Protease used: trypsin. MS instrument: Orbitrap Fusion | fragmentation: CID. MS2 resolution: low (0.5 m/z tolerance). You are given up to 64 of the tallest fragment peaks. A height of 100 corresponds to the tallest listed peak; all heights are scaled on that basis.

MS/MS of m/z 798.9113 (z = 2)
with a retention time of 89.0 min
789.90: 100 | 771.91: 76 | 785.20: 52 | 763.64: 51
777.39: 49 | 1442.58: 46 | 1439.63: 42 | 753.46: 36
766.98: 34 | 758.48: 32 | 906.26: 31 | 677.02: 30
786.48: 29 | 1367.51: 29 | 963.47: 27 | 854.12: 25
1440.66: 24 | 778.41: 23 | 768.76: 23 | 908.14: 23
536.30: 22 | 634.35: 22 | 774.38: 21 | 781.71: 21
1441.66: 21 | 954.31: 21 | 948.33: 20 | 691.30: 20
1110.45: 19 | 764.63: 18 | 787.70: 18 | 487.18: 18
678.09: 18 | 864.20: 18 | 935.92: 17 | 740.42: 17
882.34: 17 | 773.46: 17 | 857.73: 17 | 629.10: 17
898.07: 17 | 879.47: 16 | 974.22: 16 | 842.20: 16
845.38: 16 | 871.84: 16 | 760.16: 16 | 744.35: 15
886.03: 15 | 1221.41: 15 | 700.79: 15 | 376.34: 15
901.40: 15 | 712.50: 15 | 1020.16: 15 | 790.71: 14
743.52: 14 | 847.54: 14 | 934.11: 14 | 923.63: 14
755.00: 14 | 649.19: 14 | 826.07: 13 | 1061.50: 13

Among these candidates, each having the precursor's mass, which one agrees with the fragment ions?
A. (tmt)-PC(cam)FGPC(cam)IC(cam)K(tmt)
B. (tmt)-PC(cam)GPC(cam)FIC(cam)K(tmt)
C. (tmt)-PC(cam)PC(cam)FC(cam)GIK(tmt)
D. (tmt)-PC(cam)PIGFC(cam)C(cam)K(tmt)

Option A.

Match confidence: 0.99
Fragment annotation:
- y(1), 376.34
- b(2), 487.18
- y(2), 536.30
- b(3), 634.35
- y(3), 649.19
- b(4), 691.30
- p-H2O^2, 789.90
- y(5), 906.26
- b(6), 948.33
- y(6), 963.47
- b(7), 1061.50
- y(7), 1110.45
- b(8), 1221.41